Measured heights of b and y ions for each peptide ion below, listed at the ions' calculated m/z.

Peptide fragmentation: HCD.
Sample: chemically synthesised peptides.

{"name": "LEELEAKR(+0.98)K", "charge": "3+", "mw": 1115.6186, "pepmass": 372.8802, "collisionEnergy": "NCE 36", "peaks": [[147.113,100,"y(1)"],[243.134,98,"b(2)"],[252.169,4,"y(4)^2+"],[304.198,30,"y(2)"],[372.177,20,"b(3)"],[373.232,3,"y(6)^2+"],[432.293,12,"y(3)"],[485.261,2,"b(4)"],[503.330,26,"y(4)"],[632.373,18,"y(5)"],[745.457,7,"y(6)"]]}

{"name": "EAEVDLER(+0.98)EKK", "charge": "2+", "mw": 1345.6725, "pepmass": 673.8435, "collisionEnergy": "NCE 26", "peaks": [[147.113,28,"y(1)"],[201.087,38,"b(2)"],[275.208,44,"y(2)"],[330.130,87,"b(3)"],[402.235,4,"y(6)^2+"],[404.250,33,"y(3)"],[429.198,17,"b(4)"],[459.748,7,"y(7)^2+"],[509.282,33,"y(8)^2+"],[544.225,21,"b(5)"],[561.336,22,"y(4)"],[573.804,72,"y(9)^2+"],[609.322,40,"y(10)^2+"],[657.309,12,"b(6)"],[690.378,37,"y(5)"],[786.352,7,"b(7)"],[803.462,51,"y(6)"],[918.489,100,"y(7)"],[943.437,2,"b(8)"],[1017.557,54,"y(8)"],[1072.479,10,"b(9)"],[1146.600,25,"y(9)"],[1200.574,5,"b(10)"],[1217.637,1,"y(10)"]]}

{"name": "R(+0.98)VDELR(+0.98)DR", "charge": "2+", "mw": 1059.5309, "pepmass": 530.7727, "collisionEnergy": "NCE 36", "peaks": [[175.119,57,"y(1)"],[257.161,6,"b(2)"],[290.146,40,"y(2)"],[372.188,2,"b(3)"],[443.717,2,"b(7)^2+"],[447.231,36,"y(3)"],[452.230,2,"y(7)^2+"],[560.315,47,"y(4)"],[689.358,43,"y(5)"],[804.385,100,"y(6)"],[886.427,11,"b(7)"],[903.453,14,"y(7)"]]}

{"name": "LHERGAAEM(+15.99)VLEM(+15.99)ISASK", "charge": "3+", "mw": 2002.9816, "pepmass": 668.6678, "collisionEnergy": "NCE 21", "peaks": [[147.113,6,"y(1)"],[234.145,12,"y(2)"],[251.150,12,"b(2)"],[305.182,11,"y(3)"],[332.680,4,"b(6)^2+"],[368.198,2,"b(7)^2+"],[391.192,2,"y(7)^2+"],[392.214,15,"y(4)"],[432.720,9,"b(8)^2+"],[447.734,11,"y(8)^2+"],[497.268,7,"y(9)^2+"],[505.298,6,"y(5)"],[506.237,60,"b(9)^2+"],[555.772,100,"b(10)^2+"],[570.786,11,"y(10)^2+"],[612.314,59,"b(11)^2+"],[635.307,6,"y(11)^2+"],[652.333,15,"y(6)"],[676.835,23,"b(12)^2+"],[735.390,5,"b(7)"],[750.353,16,"b(13)^2+"],[781.376,44,"y(7)"],[806.895,18,"b(14)^2+"],[812.905,2,"y(15)^2+"],[850.411,16,"b(15)^2+"],[864.432,6,"b(8)"],[877.427,29,"y(16)^2+"],[885.929,11,"b(16)^2+"],[894.460,41,"y(8)"],[929.445,10,"b(17)^2+"],[945.956,2,"y(17)^2+"],[993.529,13,"y(9)"],[1011.468,4,"b(9)"],[1110.536,5,"b(10)"],[1140.564,2,"y(10)"]]}

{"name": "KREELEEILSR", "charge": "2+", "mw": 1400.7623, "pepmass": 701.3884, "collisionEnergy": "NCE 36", "peaks": [[175.119,100,"y(1)"],[262.151,15,"y(2)"],[285.203,26,"b(2)"],[375.235,16,"y(3)"],[414.246,7,"b(3)"],[457.733,37,"b(7)^2+"],[488.319,55,"y(4)"],[514.275,23,"b(8)^2+"],[543.289,20,"b(4)"],[570.817,5,"b(9)^2+"],[617.362,35,"y(5)"],[637.341,61,"y(10)^2+"],[746.404,24,"y(6)"],[785.415,25,"b(6)"],[859.488,40,"y(7)"],[914.458,82,"b(7)"],[988.531,34,"y(8)"],[1027.542,32,"b(8)"],[1117.573,94,"y(9)"],[1140.626,22,"b(9)"],[1227.658,18,"b(10)"]]}

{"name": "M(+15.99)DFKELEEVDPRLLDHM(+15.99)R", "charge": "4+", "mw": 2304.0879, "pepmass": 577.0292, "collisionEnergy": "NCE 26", "peaks": [[263.070,3,"b(2)"],[351.859,9,"y(8)^3+"],[390.683,2,"b(6)^2+"],[410.138,1,"b(3)"],[423.224,1,"y(10)^3+"],[455.205,4,"b(7)^2+"],[459.213,3,"y(3)"],[519.726,9,"b(8)^2+"],[527.285,100,"y(8)^2+"],[569.260,2,"b(9)^2+"],[584.798,5,"y(9)^2+"],[626.774,10,"b(10)^2+"],[634.332,6,"y(10)^2+"],[667.276,3,"b(5)"],[681.682,2,"y(16)^3+"],[698.854,12,"y(11)^2+"],[720.025,3,"y(17)^3+"],[763.375,5,"y(12)^2+"],[780.360,4,"b(6)"],[909.402,3,"b(7)"],[1038.445,5,"b(8)"],[1252.540,1,"b(10)"]]}

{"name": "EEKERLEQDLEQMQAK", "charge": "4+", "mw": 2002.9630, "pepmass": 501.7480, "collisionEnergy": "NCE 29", "peaks": [[147.113,5,"y(1)"],[218.150,11,"y(2)"],[259.092,3,"b(2)"],[303.157,3,"y(5)^2+"],[346.208,11,"y(3)"],[386.519,2,"b(9)^3+"],[457.733,5,"b(7)^2+"],[477.249,36,"y(4)"],[521.762,5,"b(8)^2+"],[579.275,100,"b(9)^2+"],[605.308,36,"y(5)"],[635.817,17,"b(10)^2+"],[700.339,13,"b(11)^2+"],[734.350,19,"y(6)"],[764.368,7,"b(12)^2+"],[914.458,2,"b(7)"],[1157.543,5,"b(9)"]]}

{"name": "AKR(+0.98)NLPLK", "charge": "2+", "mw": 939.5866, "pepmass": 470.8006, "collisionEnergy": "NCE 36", "peaks": [[147.113,51,"y(1)"],[200.139,27,"b(2)"],[260.197,15,"y(2)"],[292.679,1,"b(5)^2+"],[357.250,100,"y(3)"],[435.282,4,"y(7)^2+"],[470.334,16,"y(4)"],[584.377,41,"y(5)"],[741.462,6,"y(6)"]]}

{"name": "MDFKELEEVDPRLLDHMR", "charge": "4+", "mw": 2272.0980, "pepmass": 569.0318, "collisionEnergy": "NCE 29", "peaks": [[247.075,5,"b(2)"],[346.527,14,"y(8)^3+"],[443.218,7,"y(3)"],[519.287,100,"y(8)^2+"],[576.801,1,"y(9)^2+"],[626.335,3,"y(10)^2+"],[627.328,1,"y(15)^3+"],[651.281,2,"b(5)"],[676.351,4,"y(16)^3+"],[690.856,6,"y(11)^2+"],[714.693,11,"y(17)^3+"],[755.378,4,"y(12)^2+"],[764.365,2,"b(6)"],[811.920,3,"y(13)^2+"],[876.441,5,"y(14)^2+"],[893.407,3,"b(7)"],[1022.450,4,"b(8)"]]}

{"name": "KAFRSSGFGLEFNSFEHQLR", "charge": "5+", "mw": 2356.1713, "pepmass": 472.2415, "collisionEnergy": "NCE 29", "peaks": [[175.119,18,"y(1)"],[277.164,11,"y(4)^2+"],[288.203,14,"y(2)"],[341.685,8,"y(5)^2+"],[367.701,5,"b(7)^2+"],[393.196,3,"y(9)^3+"],[415.219,18,"y(6)^2+"],[416.262,26,"y(3)"],[441.235,11,"b(8)^2+"],[458.735,39,"y(7)^2+"],[469.746,100,"b(9)^2+"],[515.757,50,"y(8)^2+"],[526.288,63,"b(10)^2+"],[553.320,44,"y(4)"],[589.291,51,"y(9)^2+"],[590.809,34,"b(11)^2+"],[653.812,9,"y(10)^2+"],[664.343,4,"b(12)^2+"],[682.363,38,"y(5)"],[734.394,7,"b(7)"],[812.399,3,"y(13)^2+"],[829.432,22,"y(6)"],[916.464,18,"y(7)"],[938.484,29,"b(9)"],[1030.506,4,"y(8)"],[1051.568,4,"b(10)"]]}